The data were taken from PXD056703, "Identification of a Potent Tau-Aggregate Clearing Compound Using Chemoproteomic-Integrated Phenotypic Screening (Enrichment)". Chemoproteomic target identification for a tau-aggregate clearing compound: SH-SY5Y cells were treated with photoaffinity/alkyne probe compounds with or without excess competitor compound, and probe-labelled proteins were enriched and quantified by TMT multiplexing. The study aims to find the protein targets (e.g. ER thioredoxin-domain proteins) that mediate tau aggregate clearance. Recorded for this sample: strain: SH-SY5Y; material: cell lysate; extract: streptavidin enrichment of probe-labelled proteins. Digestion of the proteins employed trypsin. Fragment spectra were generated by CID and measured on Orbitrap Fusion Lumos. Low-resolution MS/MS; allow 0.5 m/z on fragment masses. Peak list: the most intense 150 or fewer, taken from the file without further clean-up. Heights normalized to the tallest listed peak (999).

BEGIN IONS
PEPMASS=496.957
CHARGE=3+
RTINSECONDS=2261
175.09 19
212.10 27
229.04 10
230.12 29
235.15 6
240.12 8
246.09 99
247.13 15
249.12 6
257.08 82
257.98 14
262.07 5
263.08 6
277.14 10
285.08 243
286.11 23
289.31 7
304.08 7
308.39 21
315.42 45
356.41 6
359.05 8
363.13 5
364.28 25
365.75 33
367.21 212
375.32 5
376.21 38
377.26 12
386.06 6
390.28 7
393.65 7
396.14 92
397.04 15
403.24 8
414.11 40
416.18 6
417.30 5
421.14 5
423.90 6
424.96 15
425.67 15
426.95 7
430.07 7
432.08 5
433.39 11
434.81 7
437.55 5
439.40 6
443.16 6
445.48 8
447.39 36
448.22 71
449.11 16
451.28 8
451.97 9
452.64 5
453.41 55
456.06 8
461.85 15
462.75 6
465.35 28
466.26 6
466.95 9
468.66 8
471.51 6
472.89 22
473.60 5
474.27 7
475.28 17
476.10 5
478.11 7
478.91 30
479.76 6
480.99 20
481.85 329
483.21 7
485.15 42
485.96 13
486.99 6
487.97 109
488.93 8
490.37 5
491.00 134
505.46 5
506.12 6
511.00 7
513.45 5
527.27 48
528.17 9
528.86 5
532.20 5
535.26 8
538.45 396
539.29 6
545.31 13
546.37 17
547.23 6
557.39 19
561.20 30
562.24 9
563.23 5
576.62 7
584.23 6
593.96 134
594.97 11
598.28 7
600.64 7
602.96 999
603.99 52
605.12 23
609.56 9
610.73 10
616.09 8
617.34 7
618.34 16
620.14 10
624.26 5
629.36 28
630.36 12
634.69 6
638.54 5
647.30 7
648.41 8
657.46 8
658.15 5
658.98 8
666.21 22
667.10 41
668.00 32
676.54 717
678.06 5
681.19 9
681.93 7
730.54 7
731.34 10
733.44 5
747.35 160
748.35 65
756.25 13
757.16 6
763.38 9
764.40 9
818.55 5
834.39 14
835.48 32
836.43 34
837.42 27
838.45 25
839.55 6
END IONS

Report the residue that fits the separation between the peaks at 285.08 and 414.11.
The match is glutamate (E): gap 129.03, residue mass 129.04.

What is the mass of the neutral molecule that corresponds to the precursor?
Applying (m/z − 1.00728) × 3 yields 1487.849 Da.

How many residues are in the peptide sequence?
It contains 9 residues.

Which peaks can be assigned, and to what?
376.21: y1 | 367.21: y2 2+ | 453.41: y4 2+ | 481.85: y5 2+ | 538.45: y6 2+ | 602.96: y7 2+ | 676.54: y8 2+ | 285.08: b2 | 414.11: b3 | 527.27: b4 | 593.96: y7-H2O 2+ | 396.14: b3-H2O | 257.08: a2 | 491.00: p-H2O 3+ | 377.26: y1 M+1 | 397.04: b3-H2O M+1 | 528.17: b4 M+1

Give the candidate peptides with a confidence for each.
HFELGGDK[+229.1629]K[+229.1629]
Confidence in the match: very strong

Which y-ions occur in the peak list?
y1, y2, y4, y5, y6, y7 and y8.